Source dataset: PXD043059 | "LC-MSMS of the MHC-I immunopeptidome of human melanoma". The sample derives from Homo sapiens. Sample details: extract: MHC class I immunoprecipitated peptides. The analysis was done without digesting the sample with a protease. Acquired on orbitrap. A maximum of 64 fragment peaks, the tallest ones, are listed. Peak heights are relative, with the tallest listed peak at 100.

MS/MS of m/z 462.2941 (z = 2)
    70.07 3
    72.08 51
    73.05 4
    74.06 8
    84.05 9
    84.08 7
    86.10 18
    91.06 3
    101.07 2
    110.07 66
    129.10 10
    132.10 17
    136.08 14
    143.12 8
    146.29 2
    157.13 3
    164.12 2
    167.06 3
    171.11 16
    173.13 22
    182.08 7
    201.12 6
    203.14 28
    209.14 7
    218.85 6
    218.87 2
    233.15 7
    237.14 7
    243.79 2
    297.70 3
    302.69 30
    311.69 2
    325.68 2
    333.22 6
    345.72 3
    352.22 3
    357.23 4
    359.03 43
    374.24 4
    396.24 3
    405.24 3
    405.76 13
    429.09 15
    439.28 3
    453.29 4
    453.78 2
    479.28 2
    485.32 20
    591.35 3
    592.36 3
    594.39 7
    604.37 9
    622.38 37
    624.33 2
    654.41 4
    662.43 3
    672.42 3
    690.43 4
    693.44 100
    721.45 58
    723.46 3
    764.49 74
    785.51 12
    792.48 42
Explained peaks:
* 132.10 = y1 +L
* 203.14 = y2 +A
* 723.46 = y6
* 201.12 = b2 +SI
* 357.23 = b3 +R
* 485.32 = b4 +K
* 622.38 = b5 +H
* 311.69 = b5^2
* 721.45 = b6 +V
* 792.48 = b7 +A
* 604.37 = b5-H2O
* 302.69 = b5-H2O^2
* 352.22 = b6-H2O^2
* 173.13 = a2
* 594.39 = a5
* 764.49 = a7
* 453.29 = precursor-H2O^2
* 453.78 = precursor-NH3^2
* 143.12 = int(VA-CO)
* 171.11 = int(VA)
* 209.14 = int(HV-CO)
* 237.14 = int(HV)
* 72.08 = immonium V
* 84.08 = immonium K-NH3
* 86.10 = immonium L/I
* 110.07 = immonium H
Interpretation: SIRKHVAL
Probability correct: 99%
Theoretical neutral mass: 922.5712 Da
Precursor error: +2.6 ppm
Bonds covered: 6 of 7
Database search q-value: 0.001
Protein match: Protein FMC1 homolog (FMC1, Q96HJ9)
Location: 72-79
Species: Homo sapiens
Order taken from the database: S1-I2